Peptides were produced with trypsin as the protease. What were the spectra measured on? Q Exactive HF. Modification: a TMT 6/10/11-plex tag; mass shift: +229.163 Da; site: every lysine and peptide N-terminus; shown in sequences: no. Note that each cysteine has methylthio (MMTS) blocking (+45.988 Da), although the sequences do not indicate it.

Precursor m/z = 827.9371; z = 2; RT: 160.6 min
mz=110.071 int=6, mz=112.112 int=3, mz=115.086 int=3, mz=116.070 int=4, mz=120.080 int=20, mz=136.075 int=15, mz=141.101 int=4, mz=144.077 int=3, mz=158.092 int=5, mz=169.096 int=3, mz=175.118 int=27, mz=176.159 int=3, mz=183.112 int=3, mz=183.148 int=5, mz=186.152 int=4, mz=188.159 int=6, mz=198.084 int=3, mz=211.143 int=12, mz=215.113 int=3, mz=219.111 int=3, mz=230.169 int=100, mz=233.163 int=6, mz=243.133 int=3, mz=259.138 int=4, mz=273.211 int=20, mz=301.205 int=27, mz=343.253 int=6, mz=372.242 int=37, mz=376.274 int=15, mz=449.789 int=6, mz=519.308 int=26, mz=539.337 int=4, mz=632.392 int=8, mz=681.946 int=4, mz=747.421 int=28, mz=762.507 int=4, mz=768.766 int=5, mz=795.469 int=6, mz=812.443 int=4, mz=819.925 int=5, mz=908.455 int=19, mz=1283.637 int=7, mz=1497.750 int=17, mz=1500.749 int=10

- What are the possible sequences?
  AAFIDNLNQYTR
Chance of being right: 0.99

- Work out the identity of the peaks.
  * 120.080 = immonium F
* 136.075 = immonium Y
* 158.092 = y(1)-NH3
* 175.118 = y(1)
* 219.111 = internal AF
* 230.169 = whole tag
* 259.138 = y(2)-NH3
* 273.211 = a(1)
* 301.205 = b(1)
* 372.242 = b(2)
* 519.308 = b(3)
* 632.392 = b(4)
* 747.421 = b(5)
* 908.455 = y(7)
* 1283.637 = y(10)

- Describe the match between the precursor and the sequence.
  Expected m/z 827.9412; deviation -4.9 ppm.

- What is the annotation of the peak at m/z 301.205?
  The ion observed at m/z 301.205 is b(1). It represents the first residue (A), charge 1+.